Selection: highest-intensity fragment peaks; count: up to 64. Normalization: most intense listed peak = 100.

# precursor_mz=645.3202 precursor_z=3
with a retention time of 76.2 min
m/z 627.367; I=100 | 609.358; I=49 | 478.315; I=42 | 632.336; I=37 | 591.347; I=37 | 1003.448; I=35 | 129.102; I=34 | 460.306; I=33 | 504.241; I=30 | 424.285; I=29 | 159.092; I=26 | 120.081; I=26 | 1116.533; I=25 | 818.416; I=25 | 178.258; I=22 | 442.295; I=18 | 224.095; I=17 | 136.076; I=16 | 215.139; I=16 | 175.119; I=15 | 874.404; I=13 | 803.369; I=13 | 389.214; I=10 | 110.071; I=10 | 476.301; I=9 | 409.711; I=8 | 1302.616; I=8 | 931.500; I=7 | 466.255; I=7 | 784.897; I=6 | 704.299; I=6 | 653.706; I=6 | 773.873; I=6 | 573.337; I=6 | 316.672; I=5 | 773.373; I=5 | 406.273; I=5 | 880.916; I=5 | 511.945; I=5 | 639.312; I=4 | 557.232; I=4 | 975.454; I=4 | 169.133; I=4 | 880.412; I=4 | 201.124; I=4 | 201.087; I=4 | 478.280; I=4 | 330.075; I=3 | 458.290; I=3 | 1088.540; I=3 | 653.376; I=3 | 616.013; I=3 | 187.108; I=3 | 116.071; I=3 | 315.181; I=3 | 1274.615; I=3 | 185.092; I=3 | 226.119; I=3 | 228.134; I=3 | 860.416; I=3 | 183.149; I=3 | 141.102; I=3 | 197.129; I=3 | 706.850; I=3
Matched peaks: y5 (632.336); b9 (1003.448); y4 (504.241); imm. W (159.092); imm. F (120.081); b10 (1116.533); y6 (818.416); y1 (175.119); b8 (874.404); b7 (803.369); y3 (389.214); y6++ (409.711); b11 (1302.616); y7 (931.500); y7++ (466.255); b6 (704.299); b13++ isotope (773.873); y5++ (316.672); b13++ (773.373); b15++ isotope (880.916); p-H2O+++ (639.312); b5 (557.232); a9 (975.454); b15++ (880.412); a10 (1088.540); a11 (1274.615); b12-H2O++ (706.850)
Peptide candidates:
1) (-17.03)-QSSDRFVAELWKDVDR | 99%
Mods: cyclisation to pyroglutamate on the N-terminus
Chemical formula: C85H128N24O28
Precursor error: +3.0 ppm
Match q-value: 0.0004
Stretches of unproven order: Q1-R5, V14-D15

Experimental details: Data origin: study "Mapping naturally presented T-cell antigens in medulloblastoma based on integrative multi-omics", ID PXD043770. The sample originates from Homo sapiens. No enzymatic digestion preceded the measurement of these peptides. Instrument: Orbitrap Fusion Lumos; fragmentation: HCD.